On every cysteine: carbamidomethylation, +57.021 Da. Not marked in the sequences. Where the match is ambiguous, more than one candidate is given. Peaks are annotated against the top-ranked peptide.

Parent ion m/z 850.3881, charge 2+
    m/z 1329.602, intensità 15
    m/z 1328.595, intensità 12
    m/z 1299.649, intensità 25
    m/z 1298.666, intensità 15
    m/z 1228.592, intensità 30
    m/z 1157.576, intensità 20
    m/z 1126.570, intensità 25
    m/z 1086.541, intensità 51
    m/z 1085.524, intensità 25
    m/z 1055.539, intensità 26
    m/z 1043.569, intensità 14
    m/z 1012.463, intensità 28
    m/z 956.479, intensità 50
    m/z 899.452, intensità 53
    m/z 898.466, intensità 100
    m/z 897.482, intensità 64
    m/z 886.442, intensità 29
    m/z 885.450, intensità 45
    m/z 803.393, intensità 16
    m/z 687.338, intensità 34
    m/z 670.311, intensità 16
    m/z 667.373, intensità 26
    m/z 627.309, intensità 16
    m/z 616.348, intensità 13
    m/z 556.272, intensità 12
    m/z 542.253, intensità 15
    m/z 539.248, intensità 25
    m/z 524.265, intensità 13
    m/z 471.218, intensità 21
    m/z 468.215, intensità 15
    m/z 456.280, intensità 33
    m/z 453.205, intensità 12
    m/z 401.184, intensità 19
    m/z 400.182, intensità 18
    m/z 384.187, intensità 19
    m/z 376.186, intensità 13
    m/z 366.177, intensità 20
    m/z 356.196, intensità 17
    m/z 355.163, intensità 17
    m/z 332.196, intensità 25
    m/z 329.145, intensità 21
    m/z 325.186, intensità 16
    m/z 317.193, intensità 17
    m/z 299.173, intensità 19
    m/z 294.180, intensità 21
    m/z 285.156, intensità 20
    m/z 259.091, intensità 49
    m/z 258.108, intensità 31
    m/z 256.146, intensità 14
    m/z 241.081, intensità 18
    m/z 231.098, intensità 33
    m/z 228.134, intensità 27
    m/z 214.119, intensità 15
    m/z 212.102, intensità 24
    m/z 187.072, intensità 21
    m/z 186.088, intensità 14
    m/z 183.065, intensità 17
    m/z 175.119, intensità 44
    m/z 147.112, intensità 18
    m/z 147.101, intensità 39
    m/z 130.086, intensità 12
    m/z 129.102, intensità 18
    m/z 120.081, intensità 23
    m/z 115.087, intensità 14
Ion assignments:
y1 +K 147.11
y2 +F 294.18
y4 +TE 524.27
y5 +Y 687.34
y8 +NPN 1012.46
y11 +NAM 1328.60
b2 +EE 259.09
y1-H2O 129.10
y1-NH3 130.09
y5-NH3 670.31
b2-H2O 241.08
b4-H2O 468.22
b5-H2O 539.25
a2 231.10
imm. F 120.08
y11 13C 1329.60
Ranking: {"EEINAMNPNYTEFK": "secure, 99%"}
PTMs: none
Formula: C74H110N18O26S
Calculated mass: 1698.7559 Da
Backbone bonds with an ion: 7 of 13
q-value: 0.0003
Precursor neutral mass: 1698.762 Da
Order not fixed by the main ion series: N4-M6, N7-N9, T11-E12
Likely interfering peptide: DAAAAAAAGMPLPTANER (2+), giving y1 175.12, b2 187.07, b3 258.11, b4 329.15, b5 400.18, b6 471.22, b7 542.25

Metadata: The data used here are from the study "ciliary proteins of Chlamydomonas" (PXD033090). In terms of species, the sample is from Chlamydomonas reinhardtii. Recorded for this sample: strain: 21gr (CC-1690, mt+); genotype: wild type; material: cilia. Digest: trypsin. Instrument: Q Exactive HF; fragmentation: HCD.